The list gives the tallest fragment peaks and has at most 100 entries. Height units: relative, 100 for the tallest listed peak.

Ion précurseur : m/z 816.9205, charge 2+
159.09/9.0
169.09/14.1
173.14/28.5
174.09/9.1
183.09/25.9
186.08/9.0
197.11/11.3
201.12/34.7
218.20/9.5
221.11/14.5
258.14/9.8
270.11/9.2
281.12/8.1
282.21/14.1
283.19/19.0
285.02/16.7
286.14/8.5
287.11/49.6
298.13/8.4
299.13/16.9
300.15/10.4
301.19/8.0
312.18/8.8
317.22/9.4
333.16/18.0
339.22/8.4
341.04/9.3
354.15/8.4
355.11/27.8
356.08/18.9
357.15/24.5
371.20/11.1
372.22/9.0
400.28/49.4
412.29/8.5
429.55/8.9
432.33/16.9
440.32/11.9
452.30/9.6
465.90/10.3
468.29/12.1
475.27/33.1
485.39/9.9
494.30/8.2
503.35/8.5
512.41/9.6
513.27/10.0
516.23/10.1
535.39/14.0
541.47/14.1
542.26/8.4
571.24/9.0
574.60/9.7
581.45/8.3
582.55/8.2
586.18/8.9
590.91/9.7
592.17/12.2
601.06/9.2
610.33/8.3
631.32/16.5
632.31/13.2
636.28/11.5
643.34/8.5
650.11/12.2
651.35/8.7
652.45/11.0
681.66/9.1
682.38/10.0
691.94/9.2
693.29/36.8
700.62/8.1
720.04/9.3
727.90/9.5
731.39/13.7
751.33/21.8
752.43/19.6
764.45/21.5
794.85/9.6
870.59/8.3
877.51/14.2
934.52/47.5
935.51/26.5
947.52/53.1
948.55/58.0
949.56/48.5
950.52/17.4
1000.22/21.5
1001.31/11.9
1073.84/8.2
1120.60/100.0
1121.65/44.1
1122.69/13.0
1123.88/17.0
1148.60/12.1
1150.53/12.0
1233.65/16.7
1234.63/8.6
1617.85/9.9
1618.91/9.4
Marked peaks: 270.11 b3-NH3, 287.11 b3, 333.16 y3, 400.28 b4, 485.39 a5, 513.27 b5, 535.39 y5, 636.28 y6, 682.38 b6-NH3, 693.29 y7, 764.45 y8, 877.51 y9, 934.52 y10, 935.51 y10 isotope, 1120.60 y11, 1121.65 y11 isotope, 1233.65 y12, 1234.63 y12 isotope
ID: TGQLIWGLAGTSDTGR - high
Elemental formula: C70H113N21O24
Theoretical neutral mass: 1631.8267 Da
Intensity explained: 30%
Bond coverage: 10 of 15
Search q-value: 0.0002
From protein: cellulase (Ccel_0739, B8I7W0)
Protein positions: 429-444
Precursor neutral mass: 1631.826 Da
Order not fixed by the main ion series: T1-Q3, S12-D13, T14-R16

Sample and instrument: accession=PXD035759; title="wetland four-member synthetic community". Conditions of this sample: organism: Ruminiclostridium cellulolyticum + Desulfovibrio vulgaris + Methanospirillum hungatei + Methanosaeta concilii; strain: H10 + Hildenborough + JF-1 + GP6; material: cells (quad-culture cell pellet); medium: modified VM medium with 10 g/L cellulose. Protease for the digest: trypsin. Acquisition: HCD on LTQ Orbitrap Elite. Fragment tolerance: 0.5 m/z.